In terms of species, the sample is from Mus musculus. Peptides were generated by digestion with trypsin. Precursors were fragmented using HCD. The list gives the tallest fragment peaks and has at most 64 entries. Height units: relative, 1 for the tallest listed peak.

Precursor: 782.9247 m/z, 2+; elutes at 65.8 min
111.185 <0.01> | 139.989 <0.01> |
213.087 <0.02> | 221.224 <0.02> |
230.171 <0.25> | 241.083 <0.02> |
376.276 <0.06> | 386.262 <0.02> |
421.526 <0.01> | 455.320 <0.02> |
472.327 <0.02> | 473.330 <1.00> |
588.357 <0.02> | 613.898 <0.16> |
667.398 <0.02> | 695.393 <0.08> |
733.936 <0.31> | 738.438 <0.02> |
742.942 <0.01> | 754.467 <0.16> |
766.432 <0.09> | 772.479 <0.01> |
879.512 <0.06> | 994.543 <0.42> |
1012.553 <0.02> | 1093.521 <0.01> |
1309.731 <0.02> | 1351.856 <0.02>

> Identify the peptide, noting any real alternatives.
#1 [+42.0106]-S[+79.9663]EPK[+229.1629]AIDPK[+229.1629]	99%

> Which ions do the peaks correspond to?
473.330 = y2 | 994.543 = b7-98 | 733.936 = parent-98(2+) | 230.171 = intact tag | 613.898 = y7(2+) | 754.467 = y5-18 | 766.432 = b5-98 | 695.393 = b4-98 | 879.512 = b6-98 | 376.276 = y1 | 241.083 = b2-98 | 455.320 = y2-18 | 588.357 = y3 | 213.087 = internal-DP | 772.479 = y5

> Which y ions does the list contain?
y1, y2, y3, y5 and y7.

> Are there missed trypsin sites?
Missed cleavages: 1; C-terminal to K4.

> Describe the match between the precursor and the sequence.
A theoretical m/z of 782.9230 puts the error at +2.1 ppm.